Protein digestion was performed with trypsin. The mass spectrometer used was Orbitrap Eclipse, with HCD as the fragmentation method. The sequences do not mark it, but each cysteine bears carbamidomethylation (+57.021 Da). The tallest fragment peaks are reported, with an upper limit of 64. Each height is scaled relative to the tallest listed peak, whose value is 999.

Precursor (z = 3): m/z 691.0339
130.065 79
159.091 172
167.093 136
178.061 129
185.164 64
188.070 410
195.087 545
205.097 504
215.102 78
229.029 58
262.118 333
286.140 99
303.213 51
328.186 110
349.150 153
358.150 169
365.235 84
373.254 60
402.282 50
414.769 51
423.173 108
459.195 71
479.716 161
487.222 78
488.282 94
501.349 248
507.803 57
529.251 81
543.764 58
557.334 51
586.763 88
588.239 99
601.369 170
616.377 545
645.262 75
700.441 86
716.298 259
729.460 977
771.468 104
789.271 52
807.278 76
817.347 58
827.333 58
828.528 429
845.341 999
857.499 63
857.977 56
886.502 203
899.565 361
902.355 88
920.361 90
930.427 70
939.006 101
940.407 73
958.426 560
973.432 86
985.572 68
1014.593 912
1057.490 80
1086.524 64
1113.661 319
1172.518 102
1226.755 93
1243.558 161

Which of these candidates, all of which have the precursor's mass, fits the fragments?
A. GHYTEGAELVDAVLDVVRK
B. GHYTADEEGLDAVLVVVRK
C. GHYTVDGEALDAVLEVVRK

GHYTEGAELVDAVLDVVRK, candidate A. Matched b and y ions per candidate: 30 for A, 8 for B and 7 for C.

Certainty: 0.99
Peak annotations: 167.09 (a2) | 195.09 (b2) | 215.10 (internal-VD) | 286.14 (internal-VDA) | 303.21 (y2) | 328.19 (internal-LVD) | 358.15 (b3) | 365.24 (y6^2) | 402.28 (y3) | 414.77 (y7^2) | 423.17 (b8^2) | 459.20 (b4) | 479.72 (b9^2) | 501.35 (y4) | 507.80 (y9^2) | 529.25 (b10^2) | 557.33 (y10^2) | 586.76 (b11^2) | 588.24 (b5) | 616.38 (y5) | 645.26 (b6) | 716.30 (b7) | 729.46 (y6) | 817.35 (a8) | 827.33 (b8-H2O) | 828.53 (y7) | 845.34 (b8) | 899.57 (y8) | 930.43 (a9) | 939.01 (y17^2) | 940.41 (b9-H2O) | 958.43 (b9) | 1014.59 (y9) | 1057.49 (b10) | 1113.66 (y10) | 1172.52 (b11) | 1226.76 (y11) | 1243.56 (b12)